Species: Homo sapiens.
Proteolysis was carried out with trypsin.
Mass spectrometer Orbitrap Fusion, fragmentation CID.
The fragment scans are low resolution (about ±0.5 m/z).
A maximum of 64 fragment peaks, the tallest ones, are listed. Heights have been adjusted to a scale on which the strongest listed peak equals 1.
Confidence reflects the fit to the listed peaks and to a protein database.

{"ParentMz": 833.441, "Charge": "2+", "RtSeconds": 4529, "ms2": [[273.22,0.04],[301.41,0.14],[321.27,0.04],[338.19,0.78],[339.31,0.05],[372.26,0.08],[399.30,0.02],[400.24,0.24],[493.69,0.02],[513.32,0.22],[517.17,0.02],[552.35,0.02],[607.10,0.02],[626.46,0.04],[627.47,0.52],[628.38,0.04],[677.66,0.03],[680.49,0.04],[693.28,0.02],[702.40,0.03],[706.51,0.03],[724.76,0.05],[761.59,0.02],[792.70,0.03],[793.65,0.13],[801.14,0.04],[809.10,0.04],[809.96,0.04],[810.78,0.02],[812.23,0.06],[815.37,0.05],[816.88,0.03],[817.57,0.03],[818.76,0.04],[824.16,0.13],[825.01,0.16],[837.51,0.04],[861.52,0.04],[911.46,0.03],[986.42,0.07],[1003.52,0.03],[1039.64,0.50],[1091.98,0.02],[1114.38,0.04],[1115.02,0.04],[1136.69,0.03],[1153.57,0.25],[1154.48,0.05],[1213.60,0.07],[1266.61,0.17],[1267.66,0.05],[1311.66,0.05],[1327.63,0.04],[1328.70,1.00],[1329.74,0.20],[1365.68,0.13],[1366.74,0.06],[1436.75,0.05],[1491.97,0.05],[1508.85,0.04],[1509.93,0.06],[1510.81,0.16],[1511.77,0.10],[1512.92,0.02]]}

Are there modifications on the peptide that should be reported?
Yes, it is modified: a TMT 6/10/11-plex tag on the N-terminus and methylthio (MMTS) blocking on C7.

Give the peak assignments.
y2 at 338.19; y4 at 552.35; y5 at 680.49; y8 at 1039.64; y9 at 1153.57; y10 at 1266.61; y11 at 1365.68; b1 at 301.41; b2 at 400.24; b3 at 513.32; b4 at 627.47; b6 at 837.51; b7 at 986.42; b9 at 1213.60; b10 at 1328.70; y2-NH3 at 321.27; y6-NH3 at 812.23; b5-H2O at 706.51; b10-NH3 at 1311.66; a1 at 273.22; a2 at 372.26; parent-H2O 2+ at 824.16; b4 isotope at 628.38; y9 isotope at 1154.48; y10 isotope at 1267.66; b10 isotope at 1329.74; y11 isotope at 1366.74

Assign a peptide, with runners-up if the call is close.
(+229.16)-AVLNPLC(+45.99)QVDYR, 0.99

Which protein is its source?
Protein transport protein Sec23A (SEC23A, Q15436), residues 68 to 79; it is shared, with other genes numbering 1.

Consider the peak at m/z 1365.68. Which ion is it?
That peak, m/z 1365.68, is y11: the last 11 residues (VLNPLCQVDYR), charge 1+.

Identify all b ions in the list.
b1, b2, b3, b4, b6, b7, b9 and b10.